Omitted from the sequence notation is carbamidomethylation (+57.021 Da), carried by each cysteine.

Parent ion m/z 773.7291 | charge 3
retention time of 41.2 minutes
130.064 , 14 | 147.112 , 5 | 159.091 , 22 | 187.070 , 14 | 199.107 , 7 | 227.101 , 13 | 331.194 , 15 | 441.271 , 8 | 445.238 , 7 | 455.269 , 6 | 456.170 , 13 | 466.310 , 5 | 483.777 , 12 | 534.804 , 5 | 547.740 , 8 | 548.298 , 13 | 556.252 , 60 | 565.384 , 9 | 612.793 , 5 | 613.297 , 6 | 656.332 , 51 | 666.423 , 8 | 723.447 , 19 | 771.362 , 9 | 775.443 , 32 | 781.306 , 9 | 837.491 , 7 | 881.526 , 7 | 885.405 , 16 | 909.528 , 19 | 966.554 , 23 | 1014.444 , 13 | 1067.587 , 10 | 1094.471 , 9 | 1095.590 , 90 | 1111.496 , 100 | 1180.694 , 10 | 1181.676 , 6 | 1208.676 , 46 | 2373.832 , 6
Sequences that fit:
1. RPIVVTGWGELPENDPNNPSK | 0.99
Calculated mass: 2318.1655 Da
Precursor error: -0.0 ppm
Cleavages seen: 15 of 20
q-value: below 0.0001
From protein: ALG-1 INteracting protein (ain-1, Q17740)
Protein positions: 430-450
Interpreted peaks: y1 147.112 | y3 331.194 | y4 445.238 | y6 656.332 | y7 771.362 | y8 885.405 | y9 1014.444 | y10 1111.496 | y10++ 556.252 | y11++ 612.793 | b4 466.310 | b5 565.384 | b6 666.423 | b7 723.447 | b8 909.528 | b8++ 455.269 | b9 966.554 | b9++ 483.777 | b10 1095.590 | b10++ 548.298 | b11 1208.676 | y10-NH3 1094.471 | y10-NH3++ 547.740 | a8 881.526 | int(GE) 187.070 | int(PE-CO) 199.107 | int(PE) 227.101 | int(PEND) 456.170 | immonium W 159.091 | y11++ isotope 613.297

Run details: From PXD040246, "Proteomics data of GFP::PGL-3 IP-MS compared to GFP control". The sample is from Caenorhabditis elegans. The sample: material: embryos; treatment: heat stress (26 °C); extract: GFP-Trap immunoprecipitation. The proteins had been digested by trypsin. The peptide ions were fragmented by HCD; the mass spectrometer was Orbitrap Exploris 480.